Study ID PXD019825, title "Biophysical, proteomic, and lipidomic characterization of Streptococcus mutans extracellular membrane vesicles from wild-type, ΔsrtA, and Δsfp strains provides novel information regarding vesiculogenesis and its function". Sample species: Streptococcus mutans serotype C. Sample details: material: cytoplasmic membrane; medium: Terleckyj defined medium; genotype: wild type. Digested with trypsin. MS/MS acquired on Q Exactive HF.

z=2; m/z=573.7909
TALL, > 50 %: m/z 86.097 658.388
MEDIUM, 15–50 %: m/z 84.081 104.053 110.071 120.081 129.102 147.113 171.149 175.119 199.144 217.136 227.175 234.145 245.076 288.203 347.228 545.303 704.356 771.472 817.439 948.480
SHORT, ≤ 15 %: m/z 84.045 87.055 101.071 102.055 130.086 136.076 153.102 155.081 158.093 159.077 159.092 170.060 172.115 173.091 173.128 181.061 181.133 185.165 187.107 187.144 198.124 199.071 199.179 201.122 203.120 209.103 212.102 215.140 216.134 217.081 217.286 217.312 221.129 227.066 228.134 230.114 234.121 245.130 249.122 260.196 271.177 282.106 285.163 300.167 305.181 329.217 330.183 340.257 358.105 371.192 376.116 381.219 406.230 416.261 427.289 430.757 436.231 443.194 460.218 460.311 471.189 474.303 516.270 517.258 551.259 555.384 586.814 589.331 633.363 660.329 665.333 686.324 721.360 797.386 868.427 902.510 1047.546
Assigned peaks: 175.119 [y1 +R], 288.203 [y2 +I], 416.261 [y3 +Q], 545.303 [y4 +E], 658.388 [y5 +I], 771.472 [y6 +I], 902.510 [y7 +M], 245.076 [b2 +ED], 376.116 [b3 +M], 158.093 [y1-NH3], 271.177 [y2-NH3], 227.066 [b2-H2O], 358.105 [b3-H2O], 471.189 [b4-H2O], 102.055 [a1], 217.081 [a2], 371.192 [internal IEQ], 84.045 [imm. E-H2O], 86.097 [imm. L/I], 101.071 [imm. Q], 104.053 [imm. M]
ID: EDMIIEQIR - 0.90
Chemical formula: C48H83N13O17S
Monoisotopic mass: 1145.5751 Da
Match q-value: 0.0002
Organism: Streptococcus mutans
Further peaks fit a co-eluting peptide: VVMIDDSIVR/2 at m/z 573.82, with 199.144 [b2], 330.183 [b3], 474.303 [y4], 589.331 [y5], 704.356 [y6], 817.439 [y7], 948.480 [y8], 1047.546 [y9]